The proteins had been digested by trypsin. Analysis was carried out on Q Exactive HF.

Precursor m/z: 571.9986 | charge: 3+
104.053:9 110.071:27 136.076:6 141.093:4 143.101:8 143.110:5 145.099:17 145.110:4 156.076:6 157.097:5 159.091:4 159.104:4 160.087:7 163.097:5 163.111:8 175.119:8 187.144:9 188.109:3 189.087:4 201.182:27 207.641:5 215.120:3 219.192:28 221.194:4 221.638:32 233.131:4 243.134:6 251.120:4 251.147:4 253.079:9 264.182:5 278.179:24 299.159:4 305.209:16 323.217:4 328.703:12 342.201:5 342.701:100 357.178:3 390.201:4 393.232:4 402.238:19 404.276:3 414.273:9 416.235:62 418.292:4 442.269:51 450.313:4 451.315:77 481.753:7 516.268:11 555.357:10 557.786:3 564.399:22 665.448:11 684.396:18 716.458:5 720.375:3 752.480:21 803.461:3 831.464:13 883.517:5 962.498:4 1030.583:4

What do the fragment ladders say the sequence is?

Converting the precursor at m/z 571.9986 (3+) to neutral mass gives 1712.974 Da.

Stepping through the y ions from the C-terminus, beginning from water plus a proton (19.018):
y1 451.315: +432.297 = K(+304.21)
y2 564.399: +113.084 = L/I
y3 665.448: +101.049 = T
y4 752.480: +87.032 = S
y5 883.517: +131.037 = M
y6 1030.583: +147.066 = F
Delta mass, final y ion to intact peptide (MH+): 683.40 = a gap, not read here

b ions, from the N-terminus, starting at a proton (1.007):
b1 442.269: +441.262 = H with the terminal +304.21
b2 555.357: +113.088 = L/I
b3 684.396: +129.039 = E
b4 831.464: +147.068 = F
b5 962.498: +131.034 = M

The matched sequence, [iTRAQ8plex]-HLEFMSTIK[iTRAQ8plex], has a theoretical mass of 1712.974 Da. Note that the steps do not separate L from I.

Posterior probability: 99%
Peak labels:
| m/z | ion |
|---|---|
| 451.315 | y1 |
| 564.399 | y2 |
| 665.448 | y3 |
| 752.480 | y4 |
| 883.517 | y5 |
| 1030.583 | y6 |
| 442.269 | b1 |
| 221.638 | b1²⁺ |
| 555.357 | b2 |
| 278.179 | b2²⁺ |
| 684.396 | b3 |
| 342.701 | b3²⁺ |
| 831.464 | b4 |
| 416.235 | b4²⁺ |
| 962.498 | b5 |
| 481.753 | b5²⁺ |
| 516.268 | b6-H2O²⁺ |
| 414.273 | a1 |
| 803.461 | a4 |
| 189.087 | int(ST) |
| 243.134 | int(LE) |
| 390.201 | int(LEF) |
| 104.053 | Imm-M |
| 110.071 | Imm-H |
| 305.209 | intact tag |